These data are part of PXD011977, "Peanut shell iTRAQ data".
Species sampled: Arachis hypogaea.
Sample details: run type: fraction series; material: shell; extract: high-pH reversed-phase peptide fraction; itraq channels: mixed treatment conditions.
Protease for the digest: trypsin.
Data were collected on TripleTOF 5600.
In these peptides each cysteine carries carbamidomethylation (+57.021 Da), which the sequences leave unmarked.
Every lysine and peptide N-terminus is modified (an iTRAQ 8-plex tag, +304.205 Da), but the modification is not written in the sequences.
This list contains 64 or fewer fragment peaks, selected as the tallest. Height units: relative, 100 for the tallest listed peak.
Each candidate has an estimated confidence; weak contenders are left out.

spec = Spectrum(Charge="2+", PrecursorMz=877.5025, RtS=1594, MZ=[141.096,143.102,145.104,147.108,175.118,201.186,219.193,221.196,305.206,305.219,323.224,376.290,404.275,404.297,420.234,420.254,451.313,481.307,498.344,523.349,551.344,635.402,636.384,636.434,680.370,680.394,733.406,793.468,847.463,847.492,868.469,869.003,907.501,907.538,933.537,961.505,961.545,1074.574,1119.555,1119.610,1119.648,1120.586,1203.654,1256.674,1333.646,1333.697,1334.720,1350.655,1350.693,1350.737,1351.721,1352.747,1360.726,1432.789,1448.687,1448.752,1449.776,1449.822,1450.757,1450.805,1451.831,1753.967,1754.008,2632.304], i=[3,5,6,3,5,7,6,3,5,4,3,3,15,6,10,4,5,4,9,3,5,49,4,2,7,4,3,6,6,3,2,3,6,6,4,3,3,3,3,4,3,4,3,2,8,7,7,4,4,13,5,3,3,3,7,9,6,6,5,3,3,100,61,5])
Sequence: VFEINPDHPIIR
Match probability: 99%
Molecular formula: C74[13C]7H128N21[15N]O21; Mass error: +4.3 ppm; Share of listed intensity explained: 31%; Neutral mass: 1752.990 Da
Ions assigned: 175.118 [y1], 376.290 [a1], 404.275 [b1], 481.307 [y4-NH3], 498.344 [y4], 523.349 [a2], 551.344 [b2], 635.402 [y5], 680.394 [b3], 733.406 [y6-NH3], 793.468 [b4], 847.492 [y7], 869.003 [prec-NH3++], 907.501 [b5], 961.505 [y8], 1119.610 [b7], 1203.654 [y10], 1256.674 [b8], 1333.697 [y11-NH3], 1350.737 [y11], 1449.776 [b10-NH3]